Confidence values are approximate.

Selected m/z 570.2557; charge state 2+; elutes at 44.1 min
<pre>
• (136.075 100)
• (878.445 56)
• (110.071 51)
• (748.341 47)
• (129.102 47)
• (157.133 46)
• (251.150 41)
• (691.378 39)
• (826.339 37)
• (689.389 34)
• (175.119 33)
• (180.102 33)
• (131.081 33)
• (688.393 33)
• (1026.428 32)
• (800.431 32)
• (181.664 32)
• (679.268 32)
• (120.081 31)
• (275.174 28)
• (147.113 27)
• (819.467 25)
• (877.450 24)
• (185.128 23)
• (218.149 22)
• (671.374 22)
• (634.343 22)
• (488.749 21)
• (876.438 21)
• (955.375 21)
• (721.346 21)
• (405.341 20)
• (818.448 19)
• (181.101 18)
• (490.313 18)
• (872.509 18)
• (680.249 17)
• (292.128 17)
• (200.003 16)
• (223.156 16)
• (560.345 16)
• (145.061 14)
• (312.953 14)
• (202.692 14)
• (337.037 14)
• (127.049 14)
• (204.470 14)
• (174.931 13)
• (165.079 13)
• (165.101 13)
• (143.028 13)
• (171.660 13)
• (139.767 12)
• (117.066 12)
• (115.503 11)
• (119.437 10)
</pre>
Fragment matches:
- y1 +K, 147.113
- y2 +A, 218.149
- y3 +G, 275.174
- y6 +C[+57.0215]EN[+0.9840], 679.268
- y7 +F, 826.339
- y8 +E, 955.375
- y9 +A, 1026.428
- b2 +LA, 185.128
- y1-H2O, 129.102
- a2, 157.133
- imm(F), 120.081
Proposed sequence: LAEFC[+57.0215]EN[+0.9840]GAK
ID confidence: 0.98
Alternatives: none
PTMs: carbamidomethylation on C5 and deamidation on N7 | Molecular formula: C48H74N12O18S | Monoisotopic mass: 1138.4965 Da | Bond coverage: 7 of 9 | Protein: Uncharacterized oxidoreductase Rv2900c (Rv2900c, P9WJP9) | Taxon: Mycobacterium tuberculosis

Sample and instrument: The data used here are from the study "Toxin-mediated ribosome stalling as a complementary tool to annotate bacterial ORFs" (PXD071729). This one is from Mycobacterium tuberculosis H37Rv. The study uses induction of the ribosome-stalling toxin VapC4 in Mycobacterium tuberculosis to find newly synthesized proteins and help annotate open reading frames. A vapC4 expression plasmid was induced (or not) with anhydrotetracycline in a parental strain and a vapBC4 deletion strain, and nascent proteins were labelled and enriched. Digested with trypsin. Spectra were acquired on Orbitrap Eclipse.